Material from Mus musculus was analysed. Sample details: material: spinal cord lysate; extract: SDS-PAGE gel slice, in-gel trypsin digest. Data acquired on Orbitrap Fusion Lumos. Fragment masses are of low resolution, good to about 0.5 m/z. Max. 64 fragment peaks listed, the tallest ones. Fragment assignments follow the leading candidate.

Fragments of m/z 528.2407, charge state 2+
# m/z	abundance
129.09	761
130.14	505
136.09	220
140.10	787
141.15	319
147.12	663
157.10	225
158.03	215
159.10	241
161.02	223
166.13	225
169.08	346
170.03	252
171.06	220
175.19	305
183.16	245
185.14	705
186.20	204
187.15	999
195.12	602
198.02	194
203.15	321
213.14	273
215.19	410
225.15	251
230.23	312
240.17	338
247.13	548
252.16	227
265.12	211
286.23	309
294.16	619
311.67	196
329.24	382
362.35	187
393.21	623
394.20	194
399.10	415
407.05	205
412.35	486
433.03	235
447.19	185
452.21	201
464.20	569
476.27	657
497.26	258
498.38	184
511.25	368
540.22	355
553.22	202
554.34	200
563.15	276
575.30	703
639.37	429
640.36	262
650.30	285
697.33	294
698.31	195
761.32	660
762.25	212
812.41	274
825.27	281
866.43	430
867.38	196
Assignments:
| m/z | ion |
|---|---|
| 129.09 | y1-H2O |
| 147.12 | y1 |
| 393.21 | y3 |
| 294.16 | y2 |
| 639.37 | y5 |
| 540.22 | y4 |
| 203.15 | a2 |
| 825.27 | y7 |
| 213.14 | b2-H2O |
| 394.20 | y3 isotope |
Sequence: ETGEVM[Oxidation]VM[Oxidation]K
Confidence in the match: 99%
Chemical formula: C42H74N10O17S2; Calculated mass: 1054.4675 Da; Explained intensity: 20%; Cleavages seen: 6 of 8; Protein match: LIM domain kinase 1 (Limk1, P53668); Residues: 360-368; Organism: Mus musculus